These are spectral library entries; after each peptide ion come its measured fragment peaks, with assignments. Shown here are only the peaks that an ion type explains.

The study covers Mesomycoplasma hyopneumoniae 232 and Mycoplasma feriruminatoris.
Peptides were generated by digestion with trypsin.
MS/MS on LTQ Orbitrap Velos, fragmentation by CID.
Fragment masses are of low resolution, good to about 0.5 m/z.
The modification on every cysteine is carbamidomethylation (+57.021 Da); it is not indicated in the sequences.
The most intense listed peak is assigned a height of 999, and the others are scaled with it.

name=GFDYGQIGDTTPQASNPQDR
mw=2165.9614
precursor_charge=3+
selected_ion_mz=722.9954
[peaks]
506.9: 824 = y9^2+
515.3: 288 = y4
516.2: 74 = y4 M+1
557.4: 180 = y10^2+
608.0: 50 = y11^2+
629.3: 135 = y5
650.4: 89 = b6-18
665.5: 84 = y12^2+
668.3: 203 = b6
669.3: 115 = b6 M+1
685.0: 222 = y13-18^2+
694.0: 999 = y13^2+
750.5: 673 = y14^2+
763.3: 67 = b7-18
764.3: 111 = b7-17
781.4: 426 = b7
782.4: 219 = b7 M+1
787.4: 172 = y7
788.3: 57 = y7 M+1
838.5: 83 = b8
843.2: 120 = y16^2+
1012.5: 158 = y9
1054.4: 58 = b10
1137.5: 62 = b11-18
1138.5: 88 = b11-17
1155.5: 108 = b11
1156.4: 75 = b11 M+1
Probability correct: 99%